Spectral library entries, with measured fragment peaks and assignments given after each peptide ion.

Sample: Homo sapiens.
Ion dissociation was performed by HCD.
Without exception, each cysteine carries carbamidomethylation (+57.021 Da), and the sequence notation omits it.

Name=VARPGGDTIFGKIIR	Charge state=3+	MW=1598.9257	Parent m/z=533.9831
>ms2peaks
m/z 101.071 (7)
m/z 102.055 (11)
m/z 103.054 (4)
m/z 104.053 (10)
m/z 107.049 (4)
m/z 110.071 (21)
m/z 120.080 (100) <immonium F>
m/z 127.086 (13) <int(PG-CO)>
m/z 129.102 (57)
m/z 130.050 (6)
m/z 130.086 (4)
m/z 132.101 (6)
m/z 133.060 (5)
m/z 136.075 (25)
m/z 137.116 (27)
m/z 141.101 (5)
m/z 143.117 (10) <a2>
m/z 147.112 (6)
m/z 148.060 (4)
m/z 155.081 (4) <int(PG)>
m/z 155.126 (6)
m/z 157.096 (4)
m/z 157.133 (4)
m/z 159.091 (5)
m/z 169.097 (3)
m/z 169.132 (4)
m/z 171.112 (8) <b2>
m/z 173.128 (8)
m/z 175.118 (20) <y1>
m/z 181.138 (7)
m/z 185.164 (5)
m/z 186.123 (10) <int(GK)>
m/z 187.086 (6)
m/z 187.143 (11) <int(TI-CO)>
m/z 191.116 (3)
m/z 197.127 (5) <int(TI-H2O)>
m/z 199.180 (6)
m/z 200.139 (4)
m/z 201.121 (6)
m/z 203.120 (8)
m/z 215.138 (10) <int(TI)>
m/z 221.127 (4)
m/z 227.102 (4)
m/z 231.116 (3)
m/z 233.163 (4)
m/z 235.143 (8)
m/z 243.133 (4)
m/z 247.144 (3)
m/z 253.128 (6)
m/z 258.107 (3)
m/z 258.161 (9)
m/z 263.138 (4)
m/z 265.194 (4) <y4²⁺>
m/z 286.156 (6)
m/z 288.202 (9) <y2>
m/z 293.704 (11) <y5²⁺>
m/z 327.169 (4) <b7²⁺>
m/z 327.212 (7) <b3>
m/z 355.184 (3)
m/z 367.238 (31) <y6²⁺>
m/z 368.690 (6) <b8-H2O²⁺>
m/z 377.694 (14) <b8²⁺>
m/z 401.285 (22) <y3>
m/z 411.232 (5)
m/z 446.274 (5) <int(IFGK)>
m/z 474.304 (3) <y8²⁺>
m/z 483.261 (15)
m/z 505.234 (4)
m/z 529.382 (10) <y4>
m/z 569.375 (5) <y5-NH3>
m/z 582.331 (7)
m/z 586.401 (67) <y5>
m/z 618.319 (5)
m/z 626.354 (4)
m/z 652.400 (4)
m/z 653.333 (42) <b7>
m/z 695.408 (4)
m/z 710.355 (9)
m/z 716.367 (3)
m/z 716.453 (2)
m/z 723.322 (5)
m/z 726.385 (7) <a8>
m/z 733.469 (85) <y6>
m/z 736.369 (20) <b8-H2O>
m/z 741.382 (4)
m/z 743.410 (4)
m/z 746.416 (3)
m/z 750.931 (6) <y14²⁺>
m/z 754.381 (58) <b8>
m/z 781.448 (9)
m/z 809.407 (6)
m/z 823.455 (7)
m/z 839.472 (18) <a9>
m/z 846.541 (4)
m/z 867.463 (27) <b9>
m/z 908.473 (6)
m/z 986.532 (3) <a10>
m/z 1014.528 (4) <b10>
m/z 1055.537 (4)
m/z 1071.560 (4) <b11>
//
Confidence: very strong

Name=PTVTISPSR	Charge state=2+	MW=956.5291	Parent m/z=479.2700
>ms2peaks
m/z 110.071 (5)
m/z 116.071 (1)
m/z 120.081 (5)
m/z 126.092 (2)
m/z 127.051 (2)
m/z 129.066 (2)
m/z 129.102 (5)
m/z 130.086 (4)
m/z 136.076 (9)
m/z 147.113 (5)
m/z 153.102 (1)
m/z 155.082 (2)
m/z 158.092 (1) <y1-NH3>
m/z 169.061 (3)
m/z 171.113 (34) <a2>
m/z 173.128 (8) <int(TV-CO)>
m/z 175.119 (7) <y1>
m/z 181.097 (35) <b2-H2O>
m/z 183.113 (3) <int(TV-H2O)>
m/z 185.092 (2) <int(SP)>
m/z 186.087 (7)
m/z 187.144 (2)
m/z 199.107 (35) <b2>
m/z 201.123 (6) <int(TV)>
m/z 204.134 (2)
m/z 231.113 (2)
m/z 245.124 (1) <y2-NH3>
m/z 249.123 (2)
m/z 252.170 (1)
m/z 254.149 (1)
m/z 260.197 (2)
m/z 280.165 (20) <y5²⁺>
m/z 282.144 (1)
m/z 284.160 (2)
m/z 298.175 (7) <b3>
m/z 299.138 (1)
m/z 299.173 (2)
m/z 301.187 (9)
m/z 317.218 (1)
m/z 341.205 (3)
m/z 342.177 (10) <y3-NH3>
m/z 355.196 (1)
m/z 359.203 (11) <y3>
m/z 368.175 (2)
m/z 371.222 (2)
m/z 373.207 (2)
m/z 381.212 (11) <b4-H2O>
m/z 396.166 (1)
m/z 399.224 (7) <b4>
m/z 421.740 (2) <y8-H2O²⁺>
m/z 425.221 (1)
m/z 429.211 (6) <y4-NH3>
m/z 446.235 (38) <y4>
m/z 459.210 (2)
m/z 470.266 (5) <p-H2O²⁺>
m/z 476.285 (2)
m/z 494.297 (3) <b5-H2O>
m/z 529.275 (2)
m/z 541.308 (1) <y5-H2O>
m/z 544.344 (3)
m/z 549.747 (2)
m/z 559.319 (36) <y5>
m/z 566.245 (2)
m/z 567.228 (4)
m/z 585.244 (2)
m/z 597.278 (2)
m/z 612.272 (4)
m/z 616.340 (4)
m/z 642.353 (3) <y6-H2O>
m/z 643.339 (1) <y6-NH3>
m/z 657.335 (4)
m/z 660.366 (100) <y6>
m/z 670.344 (2)
m/z 672.405 (3)
m/z 680.312 (4)
m/z 681.303 (1)
m/z 681.403 (2)
m/z 683.310 (4)
m/z 698.323 (2)
m/z 741.417 (4) <y7-H2O>
m/z 759.434 (92) <y7>
m/z 770.416 (2)
m/z 771.428 (2)
m/z 806.379 (2)
m/z 816.457 (3)
m/z 842.472 (6) <y8-H2O>
m/z 860.482 (63) <y8>
m/z 870.466 (9)
//
Confidence: very strong